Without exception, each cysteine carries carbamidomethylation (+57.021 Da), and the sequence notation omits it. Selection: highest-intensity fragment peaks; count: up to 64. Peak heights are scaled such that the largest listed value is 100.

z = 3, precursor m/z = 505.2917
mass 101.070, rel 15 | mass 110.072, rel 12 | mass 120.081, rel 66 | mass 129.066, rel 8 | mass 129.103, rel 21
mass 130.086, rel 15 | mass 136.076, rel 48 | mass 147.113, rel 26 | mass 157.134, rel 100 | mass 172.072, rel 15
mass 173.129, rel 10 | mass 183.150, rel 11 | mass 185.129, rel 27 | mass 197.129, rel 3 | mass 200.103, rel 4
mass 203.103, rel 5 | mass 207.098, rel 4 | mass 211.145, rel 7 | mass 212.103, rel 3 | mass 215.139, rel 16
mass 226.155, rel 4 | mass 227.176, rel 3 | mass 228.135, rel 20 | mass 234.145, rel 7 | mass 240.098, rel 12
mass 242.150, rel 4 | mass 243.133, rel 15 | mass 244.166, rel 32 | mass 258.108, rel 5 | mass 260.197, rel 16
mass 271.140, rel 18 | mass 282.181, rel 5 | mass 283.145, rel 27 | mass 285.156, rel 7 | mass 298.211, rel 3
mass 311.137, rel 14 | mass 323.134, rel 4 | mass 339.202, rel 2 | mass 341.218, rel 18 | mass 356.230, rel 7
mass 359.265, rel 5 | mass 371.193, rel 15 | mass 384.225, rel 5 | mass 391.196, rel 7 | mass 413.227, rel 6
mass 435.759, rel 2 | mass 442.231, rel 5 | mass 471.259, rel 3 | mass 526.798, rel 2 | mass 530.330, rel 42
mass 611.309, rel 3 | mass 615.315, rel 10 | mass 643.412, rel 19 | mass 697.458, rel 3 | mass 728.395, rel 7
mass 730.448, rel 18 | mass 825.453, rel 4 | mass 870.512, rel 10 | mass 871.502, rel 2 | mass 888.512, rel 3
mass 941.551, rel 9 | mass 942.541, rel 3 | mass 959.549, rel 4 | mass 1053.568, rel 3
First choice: AILEQAGTSLGNVIK, 99%
Modified residues: none
Formula: C66H116N18O22
Mass error: +1.4 ppm
Intensity explained: 47%
Cleavages seen: 10 of 14
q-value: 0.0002
Protein match: Endoribonuclease L-PSP (TPE_0422, S5ZY40)
Measured neutral mass: 1512.853 Da
Order not shown by the fragments: A1-I2, E4-Q5, G7-T8, G11-N12
Explained peaks:
ion	m/z
imm(Q)	101.070
y1-H2O	129.103
y1-NH3	130.086
y1	147.113
a2	157.134
b2	185.129
y2	260.197
internal-GNV	271.140
internal-LGN	285.156
b3	298.211
y3	359.265
internal-LEQ	371.193
internal-LGNV	384.225
y9-H2O^2	435.759
internal-LEQA	442.231
y5	530.330
y6	643.412
y7	730.448
y9-H2O	870.512
y9-NH3	871.502
y9	888.512
y10-H2O	941.551
y10	959.549

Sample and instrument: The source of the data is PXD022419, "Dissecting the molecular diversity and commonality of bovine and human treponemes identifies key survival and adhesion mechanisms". Sample details: organism: Treponema pedis; material: cell pellet. Protein digestion was performed with trypsin. The measurements were made on Q Exactive.